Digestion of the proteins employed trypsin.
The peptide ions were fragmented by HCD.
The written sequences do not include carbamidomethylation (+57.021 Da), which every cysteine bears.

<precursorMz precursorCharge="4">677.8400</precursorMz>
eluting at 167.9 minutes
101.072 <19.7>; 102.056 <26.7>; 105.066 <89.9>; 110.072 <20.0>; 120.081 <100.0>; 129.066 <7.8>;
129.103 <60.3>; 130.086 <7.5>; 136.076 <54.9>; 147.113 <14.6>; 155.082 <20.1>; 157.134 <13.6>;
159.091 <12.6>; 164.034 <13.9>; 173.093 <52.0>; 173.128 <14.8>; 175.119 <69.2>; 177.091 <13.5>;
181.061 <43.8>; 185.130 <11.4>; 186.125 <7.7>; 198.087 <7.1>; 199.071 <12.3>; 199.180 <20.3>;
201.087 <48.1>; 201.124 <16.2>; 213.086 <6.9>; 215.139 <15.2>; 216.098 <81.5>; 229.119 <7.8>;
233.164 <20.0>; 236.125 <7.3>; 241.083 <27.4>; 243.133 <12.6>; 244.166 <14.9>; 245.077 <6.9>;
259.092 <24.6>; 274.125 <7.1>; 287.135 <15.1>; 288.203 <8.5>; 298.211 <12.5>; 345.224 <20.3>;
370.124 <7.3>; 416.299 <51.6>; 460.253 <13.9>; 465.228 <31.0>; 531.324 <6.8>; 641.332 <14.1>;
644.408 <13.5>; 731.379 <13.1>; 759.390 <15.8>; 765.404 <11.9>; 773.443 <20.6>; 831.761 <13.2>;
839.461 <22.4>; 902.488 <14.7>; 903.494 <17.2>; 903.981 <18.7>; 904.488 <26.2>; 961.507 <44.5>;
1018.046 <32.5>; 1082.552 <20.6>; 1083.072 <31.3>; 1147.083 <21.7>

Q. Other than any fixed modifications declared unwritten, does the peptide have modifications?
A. Negative.

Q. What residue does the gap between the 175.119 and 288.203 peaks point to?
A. For a gap of 113.084, the match is leucine or isoleucine (L/I), with residue mass 113.084.

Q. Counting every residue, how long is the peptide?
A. 22 residues.

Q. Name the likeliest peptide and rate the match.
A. SQAEEEIDEIRKSYQEELDKLR
Estimated confidence: 99%

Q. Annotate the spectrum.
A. 175.12 [y1+]; 288.20 [y2+]; 416.30 [y3+]; 531.32 [y4+]; 644.41 [y5+]; 773.44 [y6+]; 902.49 [y7+]; 839.46 [y13++]; 903.98 [y14++]; 961.51 [y15++]; 641.33 [y15+++]; 1018.05 [y16++]; 1082.55 [y17++]; 1147.08 [y18++]; 831.76 [y20+++]; 216.10 [b2+]; 287.14 [b3+]; 198.09 [b2-H2O+]; 199.07 [b2-NH3+]; 101.07 [immonium Q]; 102.06 [immonium E]; 136.08 [immonium Y]; 904.49 [y14++ iso1]

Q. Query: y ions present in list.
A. y1, y2, y3, y4, y5, y6, y7, y13, y14, y15, y16, y17, y18 and y20.

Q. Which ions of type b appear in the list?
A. b2 and b3.